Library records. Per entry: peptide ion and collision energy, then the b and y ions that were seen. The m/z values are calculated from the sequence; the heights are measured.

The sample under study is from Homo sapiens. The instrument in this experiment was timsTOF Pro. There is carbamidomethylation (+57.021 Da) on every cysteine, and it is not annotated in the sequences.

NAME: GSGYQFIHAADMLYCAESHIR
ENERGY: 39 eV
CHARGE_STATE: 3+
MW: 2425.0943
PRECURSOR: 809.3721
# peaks
* 1279.592 / 29 <y_10>
* 1278.557 / 17 <b_12>
* 1148.552 / 31 <y_9>
* 1147.517 / 8 <b_11>
* 1069.957 / 56 <b_19^2+>
* 1035.468 / 55 <y_8>
* 1032.490 / 60 <b_10>
* 1031.485 / 25 <y_17^2+>
* 957.911 / 28 <b_17^2+>
* 893.922 / 73 <y_15^2+>
* 872.404 / 30 <y_7>
* 837.380 / 38 <y_14^2+>
* 753.357 / 34 <b_7>
* 712.374 / 44 <y_6>
* 641.337 / 92 <y_5>
* 639.782 / 65 <b_12^2+>
* 574.779 / 54 <y_9^2+>
* 574.262 / 100 <b_11^2+>
* 518.237 / 60 <y_8^2+>
* 512.294 / 29 <y_4>
* 436.706 / 40 <y_7^2+>
* 356.690 / 75 <y_6^2+>
* 288.203 / 56 <y_2>

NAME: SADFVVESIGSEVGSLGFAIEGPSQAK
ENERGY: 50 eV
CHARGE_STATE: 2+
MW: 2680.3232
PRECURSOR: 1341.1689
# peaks
* 1676.849 / 55 <y_17>
* 1577.769 / 81 <b_16>
* 1464.685 / 32 <b_15>
* 1460.774 / 37 <y_15>
* 1361.706 / 23 <y_14>
* 1320.632 / 37 <b_13>
* 1304.684 / 5 <y_13>
* 1217.652 / 63 <y_12>
* 1104.568 / 100 <y_11>
* 1092.521 / 54 <b_11>
* 1047.547 / 34 <y_10>
* 1005.489 / 31 <b_10>
* 948.467 / 35 <b_9>
* 900.479 / 72 <y_9>
* 835.383 / 46 <b_8>
* 829.441 / 32 <y_8>
* 748.351 / 35 <b_7>
* 716.357 / 52 <y_7>
* 619.309 / 43 <b_6>
* 587.315 / 35 <y_6>
* 530.293 / 52 <y_5>
* 520.240 / 67 <b_5>

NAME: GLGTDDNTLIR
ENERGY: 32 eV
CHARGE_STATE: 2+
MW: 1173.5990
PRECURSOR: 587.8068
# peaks
* 1117.585 / 4 <y_10>
* 1004.501 / 100 <y_9>
* 947.479 / 44 <y_8>
* 887.411 / 3 <b_9>
* 846.432 / 60 <y_7>
* 774.326 / 5 <b_8>
* 731.405 / 48 <y_6>
* 673.279 / 11 <b_7>
* 616.378 / 23 <y_5>
* 559.236 / 6 <b_6>
* 502.335 / 23 <y_4>
* 444.209 / 7 <b_5>
* 401.287 / 9 <y_3>
* 329.182 / 7 <b_4>
* 288.203 / 21 <y_2>

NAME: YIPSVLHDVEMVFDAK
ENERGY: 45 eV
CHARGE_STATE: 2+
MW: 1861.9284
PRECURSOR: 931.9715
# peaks
* 1190.551 / 85 <y_10>
* 1053.492 / 61 <y_9>
* 1024.546 / 57 <b_9>
* 938.465 / 71 <y_8>
* 839.397 / 40 <y_7>
* 673.392 / 100 <b_6>

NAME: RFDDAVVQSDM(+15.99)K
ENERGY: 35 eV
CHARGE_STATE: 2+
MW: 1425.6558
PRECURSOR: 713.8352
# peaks
* 1133.522 / 72 <b_10>
* 1018.495 / 74 <b_9>
* 931.463 / 100 <b_8>
* 893.440 / 96 <y_8>
* 803.405 / 49 <b_7>
* 704.336 / 55 <b_6>
* 624.266 / 59 <y_5>
* 605.268 / 46 <b_5>
* 534.231 / 61 <b_4>
* 496.207 / 69 <y_4>
* 419.204 / 92 <b_3>

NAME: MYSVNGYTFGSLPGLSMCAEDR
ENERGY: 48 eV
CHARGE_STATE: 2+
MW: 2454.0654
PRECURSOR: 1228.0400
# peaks
* 1392.625 / 29 <y_13>
* 1320.593 / 22 <b_12>
* 1248.571 / 17 <y_11>
* 1135.487 / 47 <y_10>
* 1063.455 / 21 <b_9>
* 1038.434 / 28 <y_9>
* 981.413 / 40 <y_8>
* 815.339 / 42 <b_7>
* 781.297 / 54 <y_6>
* 595.254 / 100 <b_5>
* 490.226 / 40 <y_4>
* 481.212 / 34 <b_4>
* 290.146 / 44 <y_2>

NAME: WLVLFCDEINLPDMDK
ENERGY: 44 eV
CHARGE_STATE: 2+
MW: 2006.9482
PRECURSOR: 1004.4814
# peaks
* 1609.724 / 24 <y_13>
* 1349.571 / 35 <y_11>
* 1189.541 / 23 <y_10>
* 1176.576 / 10 <b_9>
* 1074.514 / 33 <y_9>
* 1063.492 / 16 <b_8>
* 945.471 / 27 <y_8>
* 934.449 / 15 <b_7>
* 832.387 / 23 <y_7>
* 819.422 / 21 <b_6>
* 718.344 / 23 <y_6>
* 659.392 / 39 <b_5>
* 605.260 / 64 <y_5>
* 512.323 / 35 <b_4>
* 508.207 / 18 <y_4>
* 399.239 / 45 <b_3>
* 300.171 / 100 <b_2>
* 262.140 / 41 <y_2>

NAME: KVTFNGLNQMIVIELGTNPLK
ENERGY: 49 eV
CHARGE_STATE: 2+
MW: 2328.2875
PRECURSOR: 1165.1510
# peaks
* 1587.856 / 74 <b_14>
* 1327.765 / 85 <y_12>
* 1246.661 / 98 <b_11>
* 1196.725 / 89 <y_11>
* 1133.577 / 62 <b_10>
* 1083.641 / 89 <y_10>
* 984.572 / 38 <y_9>
* 874.478 / 69 <b_8>
* 871.488 / 70 <y_8>
* 760.435 / 96 <b_7>
* 742.446 / 86 <y_7>
* 629.362 / 96 <y_6>
* 590.330 / 100 <b_5>
* 572.340 / 100 <y_5>
* 476.287 / 91 <b_4>
* 471.293 / 83 <y_4>

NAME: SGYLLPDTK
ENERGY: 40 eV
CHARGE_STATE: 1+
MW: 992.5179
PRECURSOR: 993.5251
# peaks
* 746.372 / 43 <b_7>
* 573.324 / 52 <y_5>
* 534.292 / 54 <b_5>
* 460.240 / 58 <y_4>
* 421.208 / 100 <b_4>

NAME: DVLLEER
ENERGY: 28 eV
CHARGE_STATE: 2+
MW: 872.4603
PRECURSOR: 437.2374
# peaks
* 659.372 / 52 <y_5>
* 546.288 / 32 <y_4>
* 433.204 / 50 <y_3>
* 328.187 / 45 <b_3>
* 304.162 / 100 <y_2>

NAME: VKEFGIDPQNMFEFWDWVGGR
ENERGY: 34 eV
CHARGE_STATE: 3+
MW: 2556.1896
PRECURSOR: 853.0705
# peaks
* 1543.679 / 43 <y_12>
* 1535.720 / 11 <b_13>
* 1406.677 / 26 <b_12>
* 1298.595 / 34 <y_10>
* 1259.609 / 19 <b_11>
* 1229.568 / 59 <y_20^2+>
* 1192.046 / 50 <b_20^2+>
* 1165.520 / 47 <y_19^2+>
* 1151.527 / 28 <y_9>
* 1135.025 / 41 <b_18^2+>
* 1128.568 / 16 <b_10>
* 1022.484 / 29 <y_8>
* 1014.525 / 26 <b_9>
* 992.451 / 58 <b_16^2+>
* 942.412 / 53 <y_15^2+>
* 934.937 / 60 <b_15^2+>
* 884.899 / 100 <y_14^2+>
* 875.416 / 29 <y_7>
* 841.898 / 56 <b_14^2+>
* 789.414 / 42 <b_7>
* 772.343 / 63 <y_12^2+>
* 768.364 / 49 <b_13^2+>
* 703.842 / 49 <b_12^2+>
* 689.337 / 55 <y_6>
* 674.387 / 54 <b_6>
* 649.801 / 47 <y_10^2+>
* 630.308 / 49 <b_11^2+>
* 574.310 / 65 <y_5>
* 564.788 / 59 <b_10^2+>
* 511.746 / 52 <y_8^2+>
* 504.282 / 43 <b_4>
* 388.230 / 43 <y_4>
* 357.213 / 47 <b_3>
* 289.162 / 59 <y_3>

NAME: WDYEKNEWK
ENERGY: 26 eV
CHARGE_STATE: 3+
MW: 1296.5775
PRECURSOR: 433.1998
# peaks
* 833.415 / 6 <y_6>
* 704.373 / 48 <y_5>
* 576.278 / 37 <y_4>
* 556.256 / 67 <y_8^2+>
* 498.743 / 100 <y_7^2+>
* 333.192 / 92 <y_2>

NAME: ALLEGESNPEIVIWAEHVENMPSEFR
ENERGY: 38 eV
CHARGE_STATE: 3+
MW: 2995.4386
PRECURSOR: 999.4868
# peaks
* 1631.727 / 58 <y_13>
* 1350.124 / 50 <y_23^2+>
* 1285.603 / 69 <y_22^2+>
* 1257.092 / 58 <y_21^2+>
* 1252.642 / 49 <b_12>
* 1149.055 / 66 <y_19^2+>
* 1092.033 / 74 <y_18^2+>
* 1009.441 / 69 <y_8>
* 994.510 / 100 <b_18^2+>
* 922.443 / 83 <y_15^2+>
* 880.398 / 80 <y_7>
* 814.394 / 64 <b_8>
* 723.328 / 58 <y_12^2+>
* 700.351 / 55 <b_7>
* 623.288 / 75 <y_10^2+>
* 613.319 / 43 <b_6>
* 427.255 / 80 <b_4>
* 298.213 / 68 <b_3>